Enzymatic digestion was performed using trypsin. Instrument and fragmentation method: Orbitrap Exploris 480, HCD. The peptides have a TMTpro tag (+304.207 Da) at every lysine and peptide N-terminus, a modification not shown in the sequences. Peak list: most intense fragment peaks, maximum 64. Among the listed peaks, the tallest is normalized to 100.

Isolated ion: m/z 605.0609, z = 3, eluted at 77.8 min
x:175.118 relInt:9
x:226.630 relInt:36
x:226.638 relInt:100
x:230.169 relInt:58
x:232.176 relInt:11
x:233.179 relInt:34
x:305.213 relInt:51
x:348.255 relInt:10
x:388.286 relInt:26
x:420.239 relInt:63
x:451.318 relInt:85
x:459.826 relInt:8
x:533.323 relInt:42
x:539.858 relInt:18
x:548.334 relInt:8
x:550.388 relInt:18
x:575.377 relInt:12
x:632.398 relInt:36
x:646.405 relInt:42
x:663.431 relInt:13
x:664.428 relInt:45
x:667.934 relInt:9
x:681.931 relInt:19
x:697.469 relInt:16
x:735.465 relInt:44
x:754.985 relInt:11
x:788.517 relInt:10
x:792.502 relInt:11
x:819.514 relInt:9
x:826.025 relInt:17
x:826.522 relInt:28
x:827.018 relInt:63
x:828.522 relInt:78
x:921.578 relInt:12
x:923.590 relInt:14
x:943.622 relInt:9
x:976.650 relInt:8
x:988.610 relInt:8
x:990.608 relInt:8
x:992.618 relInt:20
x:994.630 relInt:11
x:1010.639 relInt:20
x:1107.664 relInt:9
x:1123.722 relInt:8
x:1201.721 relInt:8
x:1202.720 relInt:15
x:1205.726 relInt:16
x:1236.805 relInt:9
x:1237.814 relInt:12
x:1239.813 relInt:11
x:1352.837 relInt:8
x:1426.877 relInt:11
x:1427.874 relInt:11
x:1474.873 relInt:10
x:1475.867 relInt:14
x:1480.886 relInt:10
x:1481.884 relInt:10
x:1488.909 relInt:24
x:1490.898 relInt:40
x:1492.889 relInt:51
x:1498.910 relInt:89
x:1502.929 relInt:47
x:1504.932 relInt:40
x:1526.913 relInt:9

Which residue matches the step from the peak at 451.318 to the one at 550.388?
The gap amounts to 99.070; the matching residue is valine (V) at residue mass 99.068.

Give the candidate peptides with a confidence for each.
  DLLKANVK (99%)

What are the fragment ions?
| m/z | ion |
|---|---|
| 451.32 | y1 |
| 420.24 | b1 |
| 305.21 | tag ion |
| 664.43 | y3 |
| 735.47 | y4 |
| 533.32 | b2 |
| 646.41 | b3 |
| 632.40 | b6++ |
| 681.93 | b7++ |
| 550.39 | y2 |
| 539.86 | b4++ |
| 697.47 | y7++ |
| 575.38 | b5++ |

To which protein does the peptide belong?
Malate dehydrogenase, cytoplasmic (Mdh1, P14152), residues 100 to 107.